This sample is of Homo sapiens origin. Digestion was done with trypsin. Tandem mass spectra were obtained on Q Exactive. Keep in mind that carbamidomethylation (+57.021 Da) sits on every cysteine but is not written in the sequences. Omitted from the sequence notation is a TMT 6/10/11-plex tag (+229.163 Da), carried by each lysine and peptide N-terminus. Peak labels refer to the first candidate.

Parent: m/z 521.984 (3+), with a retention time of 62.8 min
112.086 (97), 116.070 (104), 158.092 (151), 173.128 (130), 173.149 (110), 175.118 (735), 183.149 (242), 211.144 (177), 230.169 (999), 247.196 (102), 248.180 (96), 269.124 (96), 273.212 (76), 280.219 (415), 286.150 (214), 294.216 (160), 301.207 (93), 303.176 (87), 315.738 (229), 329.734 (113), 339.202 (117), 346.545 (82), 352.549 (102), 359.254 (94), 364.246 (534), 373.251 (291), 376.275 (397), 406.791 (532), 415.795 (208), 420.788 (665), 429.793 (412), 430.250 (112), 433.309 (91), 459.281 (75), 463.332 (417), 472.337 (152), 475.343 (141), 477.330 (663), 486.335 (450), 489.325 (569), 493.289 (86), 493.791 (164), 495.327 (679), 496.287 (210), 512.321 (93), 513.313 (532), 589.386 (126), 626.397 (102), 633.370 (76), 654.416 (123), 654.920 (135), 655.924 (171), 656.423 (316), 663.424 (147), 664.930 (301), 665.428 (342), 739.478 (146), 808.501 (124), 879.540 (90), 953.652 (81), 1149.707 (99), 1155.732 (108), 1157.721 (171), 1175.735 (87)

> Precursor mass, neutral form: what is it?
(m/z − 1.00728) × 3 = 1562.930 Da.

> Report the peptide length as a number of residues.
9 amino acid residues.

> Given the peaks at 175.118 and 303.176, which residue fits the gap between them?
The spacing comes out at 128.058. That corresponds to glutamine (Q), residue mass 128.059.

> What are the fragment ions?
{"175.12": "y1 +R", "303.18": "y2 +Q", "513.31": "y4 +PL", "626.40": "y5 +L", "739.48": "y6 +L", "294.22": "b1++ +K", "329.73": "b2++ +A", "158.09": "y1-NH3", "286.15": "y2-NH3", "496.29": "y4-NH3", "808.50": "y7-H3PO4", "879.54": "y8-H3PO4", "364.25": "b3-H3PO4++", "420.79": "b4-H3PO4++", "953.65": "b5-H3PO4", "477.33": "b5-H3PO4++", "489.33": "parent-H3PO4+++", "339.20": "int. PLQ", "112.09": "imm. R-NH3", "230.17": "whole tag"}

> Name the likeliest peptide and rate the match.
- KAS(+79.97)LLPLQR: 99%

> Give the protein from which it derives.
Ankyrin repeat domain-containing protein 33B (ANKRD33B, A6NCL7), residues 403 to 411.